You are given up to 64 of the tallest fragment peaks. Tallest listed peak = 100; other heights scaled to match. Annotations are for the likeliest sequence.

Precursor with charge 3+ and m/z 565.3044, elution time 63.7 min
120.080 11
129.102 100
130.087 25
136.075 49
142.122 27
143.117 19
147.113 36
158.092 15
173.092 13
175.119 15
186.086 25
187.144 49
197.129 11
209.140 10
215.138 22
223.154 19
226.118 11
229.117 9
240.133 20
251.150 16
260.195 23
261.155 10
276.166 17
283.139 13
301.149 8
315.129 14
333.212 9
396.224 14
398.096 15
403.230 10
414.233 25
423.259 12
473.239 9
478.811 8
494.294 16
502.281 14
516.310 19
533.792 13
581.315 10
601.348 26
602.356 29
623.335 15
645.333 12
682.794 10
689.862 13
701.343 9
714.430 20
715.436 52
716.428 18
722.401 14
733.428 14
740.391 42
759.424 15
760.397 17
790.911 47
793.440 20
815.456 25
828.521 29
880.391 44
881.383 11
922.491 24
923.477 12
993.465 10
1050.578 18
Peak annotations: y1-H2O (129.102) | immonium Y (136.075) | a2 (187.144) | y14^2+ (790.911) | y13^2+ (740.391) | y1 (147.113) | y1-NH3 (130.087) | y8 (922.491) | y2 (260.195) | b2 (215.138) | y7 (793.440) | y9 (1050.578) | y4 (494.294) | y5 (623.335) | y6 (722.401) | y12^2+ (689.862) | y3 (423.259) | y11-H2O^2+ (645.333) | b2-H2O (197.129) | y10-NH3^2+ (581.315)
Rank 1: ITTAEQKEAVEAYIK
Confidence: 0.99
Formula: C75H124N18O26
Theoretical neutral mass: 1692.8934 Da
Error: -1.2 ppm
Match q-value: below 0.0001
Order taken from the database: A4-Q6

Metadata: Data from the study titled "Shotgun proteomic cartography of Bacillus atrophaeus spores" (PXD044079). The material is from Bacillus atrophaeus ATCC 9372. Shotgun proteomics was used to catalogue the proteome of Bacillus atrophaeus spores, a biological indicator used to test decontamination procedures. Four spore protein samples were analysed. Conditions of this sample: strain: ATCC 9372; material: spores; extract: SDS-PAGE single band, trypsin digest. The protease here was trypsin. The mass spectrometer was Q Exactive HF.